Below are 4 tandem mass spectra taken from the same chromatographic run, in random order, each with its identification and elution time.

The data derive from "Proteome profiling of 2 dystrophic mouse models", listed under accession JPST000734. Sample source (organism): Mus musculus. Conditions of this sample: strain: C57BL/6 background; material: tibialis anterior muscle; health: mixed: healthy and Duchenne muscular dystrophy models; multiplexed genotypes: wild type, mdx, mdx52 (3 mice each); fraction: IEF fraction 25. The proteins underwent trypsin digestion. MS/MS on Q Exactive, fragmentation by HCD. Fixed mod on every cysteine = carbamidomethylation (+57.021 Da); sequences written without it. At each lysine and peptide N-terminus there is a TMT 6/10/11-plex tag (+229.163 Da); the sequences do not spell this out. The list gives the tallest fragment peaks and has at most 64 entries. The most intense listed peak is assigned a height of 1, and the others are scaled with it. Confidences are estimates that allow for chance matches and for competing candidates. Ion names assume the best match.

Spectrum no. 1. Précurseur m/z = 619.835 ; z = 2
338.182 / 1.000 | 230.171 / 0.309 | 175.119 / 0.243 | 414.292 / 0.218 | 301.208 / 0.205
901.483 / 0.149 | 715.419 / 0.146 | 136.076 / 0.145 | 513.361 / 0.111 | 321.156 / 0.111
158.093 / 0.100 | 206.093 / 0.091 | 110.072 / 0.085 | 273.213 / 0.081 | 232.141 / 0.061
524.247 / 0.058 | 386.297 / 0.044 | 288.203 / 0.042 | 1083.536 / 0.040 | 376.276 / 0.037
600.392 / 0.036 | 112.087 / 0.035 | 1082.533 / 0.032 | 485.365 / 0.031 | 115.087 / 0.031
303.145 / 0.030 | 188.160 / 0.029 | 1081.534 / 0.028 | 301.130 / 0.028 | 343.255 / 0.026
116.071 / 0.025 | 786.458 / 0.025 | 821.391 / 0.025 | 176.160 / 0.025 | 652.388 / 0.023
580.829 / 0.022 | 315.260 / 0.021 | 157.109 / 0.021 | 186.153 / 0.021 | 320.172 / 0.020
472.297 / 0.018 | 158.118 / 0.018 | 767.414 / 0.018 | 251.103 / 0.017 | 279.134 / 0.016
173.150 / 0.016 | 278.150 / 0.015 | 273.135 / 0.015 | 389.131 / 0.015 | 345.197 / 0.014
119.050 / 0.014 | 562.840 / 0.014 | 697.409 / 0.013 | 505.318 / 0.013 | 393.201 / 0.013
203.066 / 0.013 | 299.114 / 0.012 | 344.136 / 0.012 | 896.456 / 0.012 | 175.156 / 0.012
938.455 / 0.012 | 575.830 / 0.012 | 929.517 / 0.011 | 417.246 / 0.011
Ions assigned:
175.12	y1 +R
338.18	y2 +Y
524.25	y4 +AD
938.46	y8
301.21	b1 +A
414.29	b2 +L
513.36	b3 +V
600.39	b4 +S
715.42	b5 +D
786.46	b6 +A
901.48	b7 +D
157.11	y1-H2O
158.09	y1-NH3
320.17	y2-H2O
321.16	y2-NH3
697.41	b5-H2O
273.21	a1
386.30	a2
485.37	a3
203.07	int(SD)
389.13	int(SDAD)
112.09	immonium R-NH3
136.08	immonium Y
230.17	cleaved tag
Ranking:
1. ALVSDADYR - 99%
RT (min): 31.8

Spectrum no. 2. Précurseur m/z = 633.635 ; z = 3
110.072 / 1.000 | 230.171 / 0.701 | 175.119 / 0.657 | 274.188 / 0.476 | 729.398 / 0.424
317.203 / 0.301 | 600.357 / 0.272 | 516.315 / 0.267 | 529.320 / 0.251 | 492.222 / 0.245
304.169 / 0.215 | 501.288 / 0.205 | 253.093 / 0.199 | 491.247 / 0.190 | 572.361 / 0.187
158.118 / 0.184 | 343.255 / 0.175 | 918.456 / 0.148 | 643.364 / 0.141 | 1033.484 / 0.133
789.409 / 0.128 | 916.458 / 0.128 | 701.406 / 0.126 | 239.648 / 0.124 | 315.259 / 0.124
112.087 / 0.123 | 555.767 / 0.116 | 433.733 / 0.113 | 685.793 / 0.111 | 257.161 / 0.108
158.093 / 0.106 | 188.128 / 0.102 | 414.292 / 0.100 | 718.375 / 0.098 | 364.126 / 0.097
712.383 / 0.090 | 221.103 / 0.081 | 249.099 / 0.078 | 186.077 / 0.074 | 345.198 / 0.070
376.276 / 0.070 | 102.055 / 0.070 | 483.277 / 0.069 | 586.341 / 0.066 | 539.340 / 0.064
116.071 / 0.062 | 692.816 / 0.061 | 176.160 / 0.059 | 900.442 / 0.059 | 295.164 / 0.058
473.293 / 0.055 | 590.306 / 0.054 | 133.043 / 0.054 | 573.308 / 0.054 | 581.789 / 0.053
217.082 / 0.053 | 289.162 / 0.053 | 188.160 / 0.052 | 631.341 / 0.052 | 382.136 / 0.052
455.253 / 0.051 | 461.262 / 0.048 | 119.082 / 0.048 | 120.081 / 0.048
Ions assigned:
175.12	y1 +R
239.65	y3(2+) +FR
304.17	y4(2+) +E
492.22	y7(2+) +TCD
685.79	y12(2+)
343.26	b1 +L
414.29	b2 +A
529.32	b3 +D
586.34	b4 +G
643.36	b5 +G
916.46	b8 +SAD
158.09	y1-NH3
461.26	y3-NH3
590.31	y4-NH3
295.16	y4-H2O(2+)
712.38	b6-H2O
315.26	a1
102.06	immonium E
112.09	immonium R-NH3
120.08	immonium F
133.04	immonium C(cam)
230.17	cleaved tag
Ranking:
1. LADGGSADTCDEFRR - 99%
RT (min): 27.3

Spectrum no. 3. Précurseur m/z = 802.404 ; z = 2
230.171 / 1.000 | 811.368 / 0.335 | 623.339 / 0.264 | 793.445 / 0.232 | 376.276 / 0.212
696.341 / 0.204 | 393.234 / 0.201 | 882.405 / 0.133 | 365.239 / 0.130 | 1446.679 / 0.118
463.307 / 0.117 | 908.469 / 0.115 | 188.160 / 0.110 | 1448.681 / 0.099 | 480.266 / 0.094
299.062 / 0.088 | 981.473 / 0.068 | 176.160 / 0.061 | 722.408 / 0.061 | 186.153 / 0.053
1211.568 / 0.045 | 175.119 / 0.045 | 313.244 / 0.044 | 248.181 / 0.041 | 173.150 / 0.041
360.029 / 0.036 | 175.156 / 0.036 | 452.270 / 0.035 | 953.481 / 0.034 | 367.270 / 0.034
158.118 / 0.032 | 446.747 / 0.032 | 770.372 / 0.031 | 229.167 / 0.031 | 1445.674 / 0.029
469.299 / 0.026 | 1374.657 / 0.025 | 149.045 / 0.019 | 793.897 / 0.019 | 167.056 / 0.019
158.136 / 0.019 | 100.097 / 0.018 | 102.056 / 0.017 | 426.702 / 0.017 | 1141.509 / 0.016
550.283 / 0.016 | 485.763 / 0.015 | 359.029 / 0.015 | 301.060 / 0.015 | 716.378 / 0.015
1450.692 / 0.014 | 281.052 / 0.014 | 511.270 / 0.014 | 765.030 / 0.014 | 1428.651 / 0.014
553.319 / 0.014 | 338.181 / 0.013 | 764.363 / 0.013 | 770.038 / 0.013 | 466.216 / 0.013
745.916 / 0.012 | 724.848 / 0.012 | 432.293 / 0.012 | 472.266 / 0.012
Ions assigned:
376.28	y1 +K
463.31	y2 +S
623.34	y3 +C
722.41	y4 +V
793.45	y5 +A
908.47	y6 +D
1211.57	y9 +STD
393.23	b1 +Y
480.27	b2 +S
696.34	b4 +TD
811.37	b5 +D
882.41	b6 +A
981.47	b7 +V
1141.51	b8 +C
365.24	a1
452.27	a2
553.32	a3
953.48	a7
793.90	prec-NH3(2+)
230.17	cleaved tag
Ranking:
1. YSTDDAVCSK - 99%
RT (min): 28.5

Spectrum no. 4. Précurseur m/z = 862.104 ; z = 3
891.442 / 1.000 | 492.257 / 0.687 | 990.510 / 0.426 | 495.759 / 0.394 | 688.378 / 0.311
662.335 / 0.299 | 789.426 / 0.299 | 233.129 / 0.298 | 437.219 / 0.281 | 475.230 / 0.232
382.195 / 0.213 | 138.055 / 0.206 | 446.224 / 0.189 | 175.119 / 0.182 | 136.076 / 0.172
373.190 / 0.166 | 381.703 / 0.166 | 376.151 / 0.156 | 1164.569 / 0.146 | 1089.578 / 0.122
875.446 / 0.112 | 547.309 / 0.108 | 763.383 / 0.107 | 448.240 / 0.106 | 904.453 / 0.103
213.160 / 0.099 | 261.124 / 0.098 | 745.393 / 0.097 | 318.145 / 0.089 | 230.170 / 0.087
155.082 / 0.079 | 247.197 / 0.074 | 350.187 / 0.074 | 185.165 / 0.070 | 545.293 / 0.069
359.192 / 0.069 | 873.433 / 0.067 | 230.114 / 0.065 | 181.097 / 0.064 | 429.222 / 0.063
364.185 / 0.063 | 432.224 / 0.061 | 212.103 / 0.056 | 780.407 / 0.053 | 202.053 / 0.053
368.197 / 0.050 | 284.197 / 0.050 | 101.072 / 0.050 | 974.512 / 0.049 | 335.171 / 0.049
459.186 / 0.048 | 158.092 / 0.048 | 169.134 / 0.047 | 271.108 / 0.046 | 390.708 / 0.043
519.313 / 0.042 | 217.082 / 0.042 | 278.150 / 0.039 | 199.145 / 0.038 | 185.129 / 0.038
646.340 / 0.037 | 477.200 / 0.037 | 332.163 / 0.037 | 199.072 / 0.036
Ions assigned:
175.12	y1 +R
492.26	y4 +PGY
688.38	y6 +PV
789.43	y7 +T
904.45	y8 +D
1164.57	y10 +PY
448.24	b1 +W(+31.99)
547.31	b2 +V
662.34	b3 +D
763.38	b4 +T
891.44	b5 +Q
990.51	b6 +V
1089.58	b7 +V
158.09	y1-NH3
475.23	y4-NH3
873.43	b5-H2O
519.31	a2
155.08	int(PG)
185.13	int(LA)
185.17	int(VL-CO)
199.07	int(DT-H2O)
199.15	int(VV)
212.10	int(TQ-H2O)
213.16	int(VL)
217.08	int(DT)
230.11	int(TQ)
233.13	int(PY-CO)
261.12	int(PY)
284.20	int(VLA)
318.15	int(PGY)
332.16	int(LAM(+15.99))
376.15	int(PYD)
477.20	int(PYDT)
101.07	immonium Q
136.08	immonium Y
230.17	cleaved tag
Ranking:
1. W(+31.99)VDTQVVLAM(+15.99)PYDTPVPGYR - 90%
RT (min): 55.2